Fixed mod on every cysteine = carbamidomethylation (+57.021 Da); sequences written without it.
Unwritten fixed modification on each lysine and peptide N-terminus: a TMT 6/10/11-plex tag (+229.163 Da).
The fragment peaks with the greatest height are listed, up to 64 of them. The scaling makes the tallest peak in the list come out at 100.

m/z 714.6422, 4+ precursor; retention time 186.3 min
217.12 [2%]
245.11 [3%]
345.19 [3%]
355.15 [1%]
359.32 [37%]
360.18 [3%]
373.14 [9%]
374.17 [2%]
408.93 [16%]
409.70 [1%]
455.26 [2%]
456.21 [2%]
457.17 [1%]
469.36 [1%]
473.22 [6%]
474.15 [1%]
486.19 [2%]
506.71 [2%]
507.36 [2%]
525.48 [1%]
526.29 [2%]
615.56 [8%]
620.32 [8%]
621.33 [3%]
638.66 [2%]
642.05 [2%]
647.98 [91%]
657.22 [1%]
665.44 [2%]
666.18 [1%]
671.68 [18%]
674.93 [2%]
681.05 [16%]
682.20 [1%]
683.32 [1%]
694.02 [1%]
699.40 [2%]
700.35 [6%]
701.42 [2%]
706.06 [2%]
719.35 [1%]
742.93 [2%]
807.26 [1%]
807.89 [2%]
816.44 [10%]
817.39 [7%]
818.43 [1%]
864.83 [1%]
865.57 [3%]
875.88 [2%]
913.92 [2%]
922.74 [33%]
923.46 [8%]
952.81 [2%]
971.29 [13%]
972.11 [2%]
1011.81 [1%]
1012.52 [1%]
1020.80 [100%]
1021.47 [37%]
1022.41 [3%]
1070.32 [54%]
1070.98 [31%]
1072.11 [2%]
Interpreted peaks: 345.19 is y3 | 473.22 is y4 | 620.32 is y5 | 359.32 is y6²⁺ | 816.44 is y7 | 408.93 is y7²⁺ | 742.93 is b11²⁺ | 922.74 is b14²⁺ | 615.56 is b14³⁺ | 971.29 is b15²⁺ | 647.98 is b15³⁺ | 1020.80 is b16²⁺ | 681.05 is b16³⁺ | 1070.32 is b17²⁺ | 700.35 is y6-NH3 | 474.15 is y4 isotope | 621.33 is y5 isotope | 701.42 is y6-NH3 isotope
Likeliest peptide: HISCPLLILHAEDDPVVPFQLGR (99%)
Modified residues: only the fixed ones | Elemental formula: C127[13C]4H208N33[15N]O35S | Mass error: +1.1 ppm | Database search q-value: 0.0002 | Organism: Homo sapiens | Precursor neutral mass: 2854.540 Da | Stretches of unproven order: H1-A11, E12-D14, L21-R23

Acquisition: organism=Homo sapiens. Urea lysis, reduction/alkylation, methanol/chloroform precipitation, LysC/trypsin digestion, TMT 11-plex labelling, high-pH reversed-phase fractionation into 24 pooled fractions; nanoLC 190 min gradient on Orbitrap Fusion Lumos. Experimental condition: run type: fraction series; strain: Jurkat; material: cells; health: T-cell acute lymphoblastic leukemia cell line; time: 4 hours; tmt channels: vehicle (DMSO) x3, ALV1 1 µM, ALV2 1 µM; fraction: 4. The proteins were cleaved with trypsin. Mass spectrometer: Orbitrap Fusion Lumos. Fragmentation method: CID. Expect fragment mass errors of up to 0.5 m/z.